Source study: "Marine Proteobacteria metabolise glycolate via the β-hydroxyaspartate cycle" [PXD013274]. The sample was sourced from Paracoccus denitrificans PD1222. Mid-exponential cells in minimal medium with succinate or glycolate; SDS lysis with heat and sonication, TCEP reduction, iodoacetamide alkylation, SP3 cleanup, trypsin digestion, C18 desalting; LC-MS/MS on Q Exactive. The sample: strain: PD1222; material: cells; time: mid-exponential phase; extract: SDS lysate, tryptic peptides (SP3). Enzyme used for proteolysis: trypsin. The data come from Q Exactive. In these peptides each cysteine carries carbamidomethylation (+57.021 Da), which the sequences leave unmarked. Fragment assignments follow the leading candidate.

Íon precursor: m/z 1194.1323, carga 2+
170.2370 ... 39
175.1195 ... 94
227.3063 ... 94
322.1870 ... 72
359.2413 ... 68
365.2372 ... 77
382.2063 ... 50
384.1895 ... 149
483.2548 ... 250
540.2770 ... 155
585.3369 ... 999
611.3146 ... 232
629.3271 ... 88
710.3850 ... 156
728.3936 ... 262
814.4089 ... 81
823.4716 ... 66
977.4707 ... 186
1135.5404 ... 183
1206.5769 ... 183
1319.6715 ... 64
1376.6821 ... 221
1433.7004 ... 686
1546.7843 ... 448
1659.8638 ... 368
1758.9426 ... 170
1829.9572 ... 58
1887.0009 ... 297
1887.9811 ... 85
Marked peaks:
175.1195,y1 +R
359.2413,y3 +AI
585.3369,y5 +PE
814.4089,y8 +GGD
977.4707,y9 +Y
1135.5404,y11 +SA
1206.5769,y12 +A
1319.6715,y13 +L
1376.6821,y14 +G
1433.7004,y15 +G
1546.7843,y16 +L
1659.8638,y17 +I
1758.9426,y18 +V
1887.0009,y20 +GA
629.3271,b8
728.3936,b9 +V
384.1895,b5-18
483.2548,b6-18
540.2770,b7-18
611.3146,b8-18
710.3850,b9-18
823.4716,b10-18
Peptide call: TGAATVGAVILGGLASAYGGDPEAIR, very strong
PTMs: none
Chemical formula: C104H171N29O35
Explained intensity: 92%
From protein: Peptidase M48, Ste24p (Pden_2172, A1B420)
Location: 161-186
Organism: Paracoccus denitrificans
Measured neutral mass: 2386.250 Da